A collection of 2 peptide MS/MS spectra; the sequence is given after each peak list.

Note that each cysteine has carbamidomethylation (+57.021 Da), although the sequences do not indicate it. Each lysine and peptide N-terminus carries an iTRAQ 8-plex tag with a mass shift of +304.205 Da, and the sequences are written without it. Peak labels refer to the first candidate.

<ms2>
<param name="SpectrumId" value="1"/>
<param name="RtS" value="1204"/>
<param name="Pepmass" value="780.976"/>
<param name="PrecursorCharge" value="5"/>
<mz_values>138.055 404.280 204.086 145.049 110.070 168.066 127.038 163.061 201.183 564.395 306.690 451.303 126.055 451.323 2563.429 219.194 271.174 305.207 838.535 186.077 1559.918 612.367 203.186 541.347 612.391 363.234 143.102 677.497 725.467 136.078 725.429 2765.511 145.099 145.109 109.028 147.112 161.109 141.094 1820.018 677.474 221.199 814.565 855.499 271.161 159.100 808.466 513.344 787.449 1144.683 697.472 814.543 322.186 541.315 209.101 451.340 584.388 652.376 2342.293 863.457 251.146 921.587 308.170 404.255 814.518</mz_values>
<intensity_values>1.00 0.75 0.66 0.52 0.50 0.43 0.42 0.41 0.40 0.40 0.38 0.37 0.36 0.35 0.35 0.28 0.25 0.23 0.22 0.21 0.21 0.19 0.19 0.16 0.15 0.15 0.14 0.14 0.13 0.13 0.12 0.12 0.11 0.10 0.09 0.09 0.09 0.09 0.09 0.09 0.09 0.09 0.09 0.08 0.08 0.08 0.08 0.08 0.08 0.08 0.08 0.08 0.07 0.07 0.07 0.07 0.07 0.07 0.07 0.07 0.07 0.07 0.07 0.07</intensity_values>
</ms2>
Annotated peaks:
y1+ +K	451.323
y2+ +I	564.395
y3+ +L	677.497
y4+ +H	814.543
y7+ +DTN	1144.683
y13+	1820.018
b1+ +V	404.280
b2+ +H	541.347
b2++	271.174
b3+ +A	612.367
b3++	306.690
b4+ +I	725.467
b4++	363.234
b5+ +L	838.535
b6-H2O+	921.587
a2+	513.344
a3+	584.388
ox HexNAc fragment	138.055
ox HexNAc-2H2O	168.066
ox HexNAc-H2O	186.077
ox HexNAc	204.086
Y0+++	787.449
Y1+	2563.429
int(HA)	209.101
int(HAI)	322.186
Imm-H	110.070
Imm-Y	136.078
Candidate: VHAILTYNDTNHLIK with an N-glycan of about 1540 Da, composition not settled - highly likely, 90%

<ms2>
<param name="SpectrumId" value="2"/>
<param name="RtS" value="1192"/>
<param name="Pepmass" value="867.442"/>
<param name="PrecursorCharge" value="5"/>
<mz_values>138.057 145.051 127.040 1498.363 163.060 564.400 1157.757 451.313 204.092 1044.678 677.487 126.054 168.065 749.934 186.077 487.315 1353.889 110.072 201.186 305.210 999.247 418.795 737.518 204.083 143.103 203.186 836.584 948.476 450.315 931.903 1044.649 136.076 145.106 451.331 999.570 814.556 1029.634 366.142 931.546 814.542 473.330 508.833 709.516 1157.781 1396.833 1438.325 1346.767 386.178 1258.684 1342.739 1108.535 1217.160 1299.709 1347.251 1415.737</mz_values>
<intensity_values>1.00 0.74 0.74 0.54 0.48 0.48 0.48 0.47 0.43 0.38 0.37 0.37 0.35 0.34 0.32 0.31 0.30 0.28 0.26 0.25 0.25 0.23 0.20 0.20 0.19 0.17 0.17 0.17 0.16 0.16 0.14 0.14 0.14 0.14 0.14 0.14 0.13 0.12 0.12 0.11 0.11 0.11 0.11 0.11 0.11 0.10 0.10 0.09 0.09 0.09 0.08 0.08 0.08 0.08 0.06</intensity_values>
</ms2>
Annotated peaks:
y1+ +K	451.313
y2+ +I	564.400
y3+ +L	677.487
y4+ +H	814.542
y6+ +TN	1029.634
y8+ +ND	1258.684
b1+ +K	737.518
b2+ +V	836.584
b2++	418.795
b3++ +H	487.315
b4+ +A	1044.678
b5+ +I	1157.757
b7-H2O+	1353.889
a1+	709.516
ox HexNAc fragment	138.057
ox HexNAc-2H2O	168.065
ox HexNAc-H2O	186.077
ox HexNAc	204.083
ox HexHexNAc	366.142
Y0+++	931.546
Y1+++	999.247
Y0++	1396.833
Y1++	1498.363
Imm-H	110.072
Imm-Y	136.076
cleaved tag	305.210
Candidate: KVHAILTYN[+1540.5285]DTNHLIK - highly likely, 90%

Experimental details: Organism of origin: Arachis hypogaea. Cleaved with trypsin. The measurements were made on TripleTOF 5600.